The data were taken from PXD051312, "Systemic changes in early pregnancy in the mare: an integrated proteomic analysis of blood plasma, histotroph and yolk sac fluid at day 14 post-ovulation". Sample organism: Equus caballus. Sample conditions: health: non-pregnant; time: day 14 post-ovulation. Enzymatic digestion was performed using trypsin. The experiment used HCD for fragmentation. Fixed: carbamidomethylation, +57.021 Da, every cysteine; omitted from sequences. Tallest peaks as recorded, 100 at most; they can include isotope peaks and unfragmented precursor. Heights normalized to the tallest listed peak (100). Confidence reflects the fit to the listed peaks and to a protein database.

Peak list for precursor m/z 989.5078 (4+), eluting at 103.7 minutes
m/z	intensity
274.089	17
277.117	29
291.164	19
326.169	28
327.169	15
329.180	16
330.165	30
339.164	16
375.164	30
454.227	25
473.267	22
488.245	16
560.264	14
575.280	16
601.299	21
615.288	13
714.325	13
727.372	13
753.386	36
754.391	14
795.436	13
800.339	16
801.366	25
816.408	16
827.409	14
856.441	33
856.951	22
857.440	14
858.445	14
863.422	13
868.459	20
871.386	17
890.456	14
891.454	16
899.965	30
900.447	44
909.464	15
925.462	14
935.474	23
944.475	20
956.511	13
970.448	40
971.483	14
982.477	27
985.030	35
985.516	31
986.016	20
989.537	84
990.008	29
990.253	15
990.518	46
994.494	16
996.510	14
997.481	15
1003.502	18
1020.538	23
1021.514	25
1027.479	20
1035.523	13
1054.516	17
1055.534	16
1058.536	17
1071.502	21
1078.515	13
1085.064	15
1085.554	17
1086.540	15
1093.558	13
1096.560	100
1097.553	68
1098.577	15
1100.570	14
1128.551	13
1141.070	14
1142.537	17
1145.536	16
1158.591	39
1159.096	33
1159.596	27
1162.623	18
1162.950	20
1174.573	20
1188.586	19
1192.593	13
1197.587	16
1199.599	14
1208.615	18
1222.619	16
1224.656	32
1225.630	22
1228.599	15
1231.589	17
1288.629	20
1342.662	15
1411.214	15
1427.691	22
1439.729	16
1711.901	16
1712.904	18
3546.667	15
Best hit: AIADNEADAVTLDAGLVFEAGLSPYNLKPVVAEFYGSK (99%)
Molecular formula: C180H276N42O58
Monoisotopic mass: 3953.9939 Da
Matched intensity: 37%
Backbone bonds with an ion: 19 of 37
Protein match: Serotransferrin (TF, P27425)
Organism: Equus caballus
Residues whose order the peaks leave open: A1-D8, L12-G15, L16-V17, P24-L27, P29-V30, A32-E33, G36-K38
Peak identities: 291.164 [y(3)+], 329.180 [internal-AGLS], 330.165 [internal-TLD], 375.164 [internal-PYN], 454.227 [y(4)+], 488.245 [internal-PYNL], 601.299 [y(5)+], 800.339 [b(8)+], 801.366 [y(7)+], 856.441 [y(15)++], 871.386 [b(9)+], 891.454 [y(16)-NH3++], 899.965 [y(16)++], 900.447 [y(8)+], 956.511 [y(17)++], 970.448 [b(10)+], 982.477 [y(9)-NH3+], 985.030 [y(18)++], 1020.538 [y(19)++], 1071.502 [b(11)+], 1085.064 [y(20)++], 1096.560 [y(10)+], 1158.591 [y(21)++], 1159.096 [y(21)++ M+1], 1159.596 [y(21)++ M+2], 1199.599 [y(22)-NH3++], 1224.656 [y(11)+], 1427.691 [b(15)+], 1711.901 [y(15)+], 1712.904 [y(15)+ M+1]